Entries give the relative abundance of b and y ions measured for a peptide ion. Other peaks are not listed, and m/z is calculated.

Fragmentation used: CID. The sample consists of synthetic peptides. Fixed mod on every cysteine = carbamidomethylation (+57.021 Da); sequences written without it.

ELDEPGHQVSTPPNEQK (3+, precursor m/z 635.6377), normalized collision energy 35
243.134   4 b2
259.632   1 y4^2
275.171   3 y2
308.158   1 y5^2
356.685   61 y6^2
358.161   2 b3
404.214   1 y3
407.209   15 y7^2
453.701   1 b8^2
487.203   6 b4
500.259   1 y9^2
503.235   11 b9^2
518.257   2 y4
546.751   7 b10^2
564.288   3 y10^2
584.256   1 b5
597.275   21 b11^2
615.310   13 y5
645.802   1 b12^2
661.328   3 y12^2
694.328   1 b13^2
709.855   100 y13^2
712.362   95 y6
751.350   1 b14^2
774.376   9 y14^2
778.337   1 b7
813.410   22 y7
815.871   2 b15^2
831.890   42 y15^2
888.432   7 y16^2
900.442   26 y8
906.395   1 b8
999.511   1 y9
1005.464   2 b9
1092.496   1 b10
1127.569   1 y10
1193.543   5 b11

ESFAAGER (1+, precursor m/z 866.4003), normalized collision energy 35
304.162   1 y2
361.183   3 y3
364.150   1 b3
432.220   4 y4
435.187   2 b4
503.257   6 y5
506.225   3 b5
563.246   1 b6
650.326   7 y6
692.289   5 b7
737.358   100 y7

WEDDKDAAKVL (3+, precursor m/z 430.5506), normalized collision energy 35
132.102   14 y1
180.136   1 y3^2
215.655   8 y4^2
231.170   21 y2
251.173   17 y5^2
308.687   22 y6^2
316.129   28 b2
337.643   11 b5^2
359.265   27 y3
372.734   33 y7^2
395.156   20 b6^2
430.248   27 y8^2
430.302   27 y4
431.156   3 b3
466.193   2 b8^2
487.761   88 y9^2
501.340   32 y5
530.241   14 b9^2
546.183   5 b4
552.283   100 y10^2
579.775   35 b10^2
616.366   32 y6
674.278   8 b5
744.461   1 y7
789.305   1 b6
931.379   1 b8
974.515   1 y9
1059.474   1 b9

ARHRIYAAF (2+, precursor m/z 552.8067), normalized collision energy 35
166.086   18 y1
228.146   16 b2
237.123   15 y2
261.156   7 b4^2
308.160   2 y3
365.204   7 b3
399.230   4 b6^2
434.749   11 b7^2
439.238   25 y7^2
470.267   100 b8^2
471.224   16 y4
517.288   26 y8^2
521.306   39 b4
584.308   6 y5
634.390   1 b5
740.409   6 y6
868.490   1 b7
877.468   40 y7
939.527   17 b8
1033.569   1 y8

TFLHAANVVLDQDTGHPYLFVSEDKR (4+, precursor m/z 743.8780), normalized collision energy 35
212.110   1 y5^3
245.133   1 y6^3
249.123   2 b2
250.137   1 b4^2
274.145   1 y4^2
294.156   1 y7^3
303.214   13 y2
317.661   3 y5^2
331.850   2 y8^3
362.207   1 b3
367.196   3 y6^2
378.195   1 b7^2
386.205   1 y9^3
418.241   2 y3
418.556   2 y10^3
427.730   12 b8^2
440.730   3 y7^2
464.242   3 y11^3
477.264   8 b9^2
497.272   3 y8^2
499.266   5 b4
516.932   5 y13^3
547.283   2 y4
555.274   5 y14^3
570.303   5 b5
573.953   4 b16^3
591.319   9 b11^2
606.304   4 b17^3
627.330   12 y10^2
634.315   17 y5
636.302   21 y16^3
641.341   8 b6
655.349   7 b12^2
660.659   8 b18^3
673.997   33 y17^3
695.859   13 y11^2
698.353   6 b19^3
707.020   12 y18^3
712.862   12 b13^2
724.370   16 y12^2
733.384   14 y6
747.376   1 b20^3
755.383   10 b7
763.386   6 b14^2
774.894   13 y13^2
778.057   4 y20^3
780.399   5 b21^3
791.897   2 b15^2
801.736   19 y21^3
809.409   5 b22^3
825.415   10 y22^3
832.407   35 y14^2
852.424   2 b23^3
854.452   46 b8
860.426   9 b16^2
871.102   27 y23^3
880.452   9 y7
890.766   4 b24^3
896.437   28 y15^2
908.796   23 y24^3
908.952   23 b17^2
933.464   6 b25^3
953.520   71 b9
953.950   71 y16^2
957.819   5 y25^3
990.484   4 b18^2
993.536   7 y8
1010.492   100 y17^2
1047.026   15 b19^2
1060.026   6 y18^2
1066.604   15 b10
1109.561   2 y19^2
1120.560   15 b20^2
1156.600   2 y9
1166.582   1 y20^2
1170.095   3 b21^2
1181.631   3 b11
1202.101   1 y21^2
1213.611   1 b22^2
1237.619   1 y22^2
1253.652   3 y10
1306.149   1 y23^2
1309.690   1 b12
1335.645   4 b24^2
1362.691   1 y24^2
1390.711   1 y11
1399.693   1 b25^2
1424.717   1 b13
1525.765   1 b14
1582.786   1 b15
1719.845   1 b16

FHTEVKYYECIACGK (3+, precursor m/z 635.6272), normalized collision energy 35
204.134   3 y2
218.105   2 y4^2
258.116   3 b4^2
285.135   32 b2
364.165   6 y3
386.182   9 b3
419.183   5 y7^2
435.202   12 y4
453.229   7 b7^2
500.715   11 y8^2
515.225   17 b4
534.761   10 b8^2
548.286   16 y5
582.247   30 y9^2
599.282   94 b9^2
614.293   90 b5
646.294   17 y10^2
679.298   15 b10^2
695.828   16 y11^2
708.317   24 y6
735.840   10 b11^2
742.388   14 b6
760.350   38 y12^2
771.358   12 b12^2
810.873   100 y13^2
837.359   24 y7
851.374   9 b13^2
879.403   15 y14^2
879.884   15 b14^2
905.452   4 b7
1000.423   8 y8
1068.515   1 b8
1163.486   4 y9
1197.557   1 b9
1291.581   1 y10
1357.588   1 b10
1390.649   1 y11

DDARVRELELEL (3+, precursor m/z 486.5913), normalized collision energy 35
231.061   1 b2
261.145   2 y2
279.138   1 b5^2
302.098   1 b3
357.188   1 b6^2
374.229   2 y3
421.709   6 b7^2
451.253   4 y7^2
458.199   7 b4
478.251   6 b8^2
503.271   1 y4
542.773   4 b9^2
557.268   1 b5
578.838   1 y9^2
599.315   24 b10^2
614.356   2 y10^2
616.355   1 y5
663.836   100 b11^2
671.870   1 y11^2
713.369   1 b6
745.398   1 y6
842.411   2 b7
901.499   1 y7
955.496   1 b8

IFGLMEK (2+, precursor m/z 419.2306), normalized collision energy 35
147.113   1 y1
260.644   1 y4^2
261.160   28 b2
276.155   1 y2
289.154   1 y5^2
318.181   2 b3
362.689   1 y6^2
407.196   3 y3
431.265   1 b4
520.280   1 y4
562.306   1 b5
577.301   100 y5
691.348   1 b6
724.370   22 y6

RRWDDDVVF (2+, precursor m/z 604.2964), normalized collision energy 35
265.155   3 y2
307.662   26 b4^2
313.210   4 b2
364.223   2 y3
365.175   34 b5^2
422.688   100 b6^2
472.223   26 b7^2
479.250   1 y4
499.289   4 b3
521.757   47 b8^2
526.246   1 y8^2
594.277   1 y5
614.316   5 b4
709.304   1 y6
729.343   4 b5
844.370   2 b6
895.383   1 y7
943.438   1 b7
1042.506   1 b8
1051.484   1 y8

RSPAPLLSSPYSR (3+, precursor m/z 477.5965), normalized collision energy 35
171.100   3 b3^2
175.119   6 y1
206.619   1 b4^2
213.111   1 y3^2
244.140   2 b2
255.145   10 b5^2
261.637   21 y4^2
305.153   11 y5^2
311.687   12 b6^2
341.193   2 b3
348.669   20 y6^2
368.229   81 b7^2
405.211   15 y7^2
411.745   67 b8^2
412.230   67 b4
425.214   10 y3
455.261   51 b9^2
503.788   1 b10^2
509.283   2 b5
510.280   4 y9^2
522.267   100 y4
585.319   5 b11^2
594.325   5 y11^2
609.299   37 y5
622.367   42 b6
637.841   7 y12^2
696.331   45 y6
735.451   13 b7
809.415   7 y7
822.483   8 b8
909.515   4 b9
922.499   1 y8
1019.552   1 y9

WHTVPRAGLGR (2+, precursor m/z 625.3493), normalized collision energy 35
175.119   1 y1
232.140   2 y2
237.145   1 y5^2
311.161   1 b5^2
315.196   2 y6^2
324.146   100 b2
345.224   2 y3
389.211   6 b6^2
402.246   8 y4
413.256   7 y8^2
425.193   21 b3
453.241   2 b8^2
463.780   21 y9^2
473.283   20 y5
509.783   3 b9^2
524.262   18 b4
532.310   53 y10^2
538.293   14 b10^2
629.384   1 y6
726.437   31 y7
777.415   9 b6
825.505   10 y8
848.453   11 b7
905.474   2 b8
926.553   27 y9
1018.558   3 b9
1063.612   1 y10
1075.580   28 b10

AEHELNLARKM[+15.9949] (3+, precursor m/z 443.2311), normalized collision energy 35
166.053   2 y1
201.087   6 b2
225.628   1 y3^2
234.098   1 b4^2
261.147   1 y4^2
290.640   1 b5^2
294.148   1 y2
317.689   3 y5^2
338.146   5 b3
347.661   1 b6^2
404.203   1 b7^2
450.249   3 y3
467.188   3 b4
495.774   27 y8^2
517.773   2 b9^2
521.286   11 y4
564.303   100 y9^2
580.273   2 b5
581.820   5 b10^2
628.824   4 y10^2
634.370   3 y5
694.315   4 b6
748.413   1 y6
807.400   1 b7
861.497   2 y7
878.437   1 b8
990.540   1 y8
1034.538   1 b9

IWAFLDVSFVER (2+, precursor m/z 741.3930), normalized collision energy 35
300.171   36 b2
304.162   10 y2
371.208   31 b3
403.230   23 y3
426.217   1 y7^2
482.759   3 y8^2
518.276   25 b4
550.298   55 y4
556.293   1 y9^2
591.811   6 y10^2
631.360   36 b5
637.330   86 y5
736.399   16 y6
746.387   2 b6
845.456   38 b7
851.426   85 y7
932.488   19 b8
964.510   80 y8
1079.556   6 b9
1111.578   53 y9
1178.625   7 b10
1182.615   100 y10
1307.667   8 b11
1368.695   1 y11

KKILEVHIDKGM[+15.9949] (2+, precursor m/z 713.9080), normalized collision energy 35
223.075   9 y2
257.197   10 b2
351.170   51 y3
356.242   8 b6^2
370.281   18 b3
408.208   2 y7^2
424.771   2 b7^2
466.197   59 y4
472.729   4 y8^2
481.313   4 b8^2
483.365   26 b4
529.271   6 y9^2
538.827   23 b9^2
579.281   41 y5
585.813   21 y10^2
602.874   92 b10^2
612.408   45 b5
631.385   88 b11^2
649.860   98 y11^2
716.340   5 y6
815.408   63 y7
848.535   47 b7
944.451   49 y8
961.619   76 b8
1057.535   56 y9
1076.646   100 b9
1170.619   53 y10
1204.741   17 b10
1261.763   7 b11
1298.714   8 y11